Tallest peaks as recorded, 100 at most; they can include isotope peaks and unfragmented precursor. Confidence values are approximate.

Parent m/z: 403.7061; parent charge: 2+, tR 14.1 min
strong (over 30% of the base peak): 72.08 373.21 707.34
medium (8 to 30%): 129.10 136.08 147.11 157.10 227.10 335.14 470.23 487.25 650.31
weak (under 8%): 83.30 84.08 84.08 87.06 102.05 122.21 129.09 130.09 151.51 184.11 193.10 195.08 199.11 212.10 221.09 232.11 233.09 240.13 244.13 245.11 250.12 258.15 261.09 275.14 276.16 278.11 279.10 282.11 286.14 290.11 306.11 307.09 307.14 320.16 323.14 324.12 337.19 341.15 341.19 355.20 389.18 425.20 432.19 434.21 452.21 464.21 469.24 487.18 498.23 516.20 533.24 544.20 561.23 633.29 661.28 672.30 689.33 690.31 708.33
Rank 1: VGYNPEK (prob. 99%)
Calculated mass: 805.3970 Da; Mass error: +0.8 ppm; Share of listed intensity explained: 91%; Source protein: Elongation factor 1-alpha (TGME49_286420, A0A125YKL3); Residues: 179-185; Neutral mass: 805.398 Da
Peak annotations: 147.11 is y1 +K | 276.16 is y2 +E | 373.21 is y3 +P | 487.25 is y4 +N | 244.13 is y4^2 | 650.31 is y5 +Y | 707.34 is y6 +G | 157.10 is b2 +VG | 320.16 is b3 +Y | 434.21 is b4 +N | 130.09 is y1-NH3 | 258.15 is y2-H2O | 355.20 is y3-H2O | 469.24 is y4-H2O | 470.23 is y4-NH3 | 633.29 is y5-NH3 | 689.33 is y6-H2O | 690.31 is y6-NH3 | 129.10 is a2 | 184.11 is internal NP-CO | 193.10 is internal GY-CO | 199.11 is internal PE-CO | 212.10 is internal NP | 221.09 is internal GY | 227.10 is internal PE | 250.12 is internal YN-CO | 278.11 is internal YN | 323.14 is internal NPE-H2O | 335.14 is internal GYN | 341.15 is internal NPE | 432.19 is internal GYNP | 72.08 is imm V | 84.08 is imm K-NH3 | 87.06 is imm N | 102.05 is imm E | 136.08 is imm Y | 708.33 is y6 iso1

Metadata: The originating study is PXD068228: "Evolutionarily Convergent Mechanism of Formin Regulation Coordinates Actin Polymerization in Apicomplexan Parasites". Biological source: Toxoplasma gondii ME49. Recorded for this sample: strain: ME49; extract: in-gel tryptic digest. The proteins were cleaved with trypsin. The spectra were recorded on Orbitrap Eclipse.